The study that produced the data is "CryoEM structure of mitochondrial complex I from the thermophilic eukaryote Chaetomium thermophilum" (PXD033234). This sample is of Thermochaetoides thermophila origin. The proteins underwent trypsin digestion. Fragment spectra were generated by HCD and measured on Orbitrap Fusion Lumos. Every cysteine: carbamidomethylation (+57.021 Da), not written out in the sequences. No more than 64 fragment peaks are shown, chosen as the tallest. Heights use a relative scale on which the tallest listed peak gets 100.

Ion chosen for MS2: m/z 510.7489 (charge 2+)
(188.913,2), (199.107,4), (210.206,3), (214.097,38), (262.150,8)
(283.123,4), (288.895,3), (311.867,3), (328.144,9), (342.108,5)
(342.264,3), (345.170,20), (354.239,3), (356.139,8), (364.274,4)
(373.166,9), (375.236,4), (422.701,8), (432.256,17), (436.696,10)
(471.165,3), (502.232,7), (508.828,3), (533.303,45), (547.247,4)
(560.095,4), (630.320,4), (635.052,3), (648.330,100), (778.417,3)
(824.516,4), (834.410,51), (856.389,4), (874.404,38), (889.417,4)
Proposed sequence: WWDTGLSR (prob. 0.99)
Modified residues: none
Elemental formula: C47H65N13O13
Matched intensity: 60%
Cleavages seen: 6 of 7
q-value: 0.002
From protein: NADH dehydrogenase (Ubiquinone)-like protein (CTHT_0048740, G0SB35)
Position in protein: 292-299
Species: Chaetomium thermophilum
Fragment assignments:
(188.913,2) = ?, (199.107,4) = ?, (210.206,3) = ?, (214.097,38) = ?, (262.150,8) = y2
(283.123,4) = ?, (288.895,3) = ?, (311.867,3) = ?, (328.144,9) = ?, (342.108,5) = ?
(342.264,3) = ?, (345.170,20) = a2, (354.239,3) = ?, (356.139,8) = ?, (364.274,4) = ?
(373.166,9) = b2, (375.236,4) = y3, (422.701,8) = ?, (432.256,17) = y4, (436.696,10) = ?
(471.165,3) = ?, (502.232,7) = precursor-NH3++, (508.828,3) = ?, (533.303,45) = y5, (547.247,4) = ?
(560.095,4) = ?, (630.320,4) = y6-H2O, (635.052,3) = ?, (648.330,100) = y6, (778.417,3) = ?
(824.516,4) = ?, (834.410,51) = y7, (856.389,4) = ?, (874.404,38) = ?, (889.417,4) = ?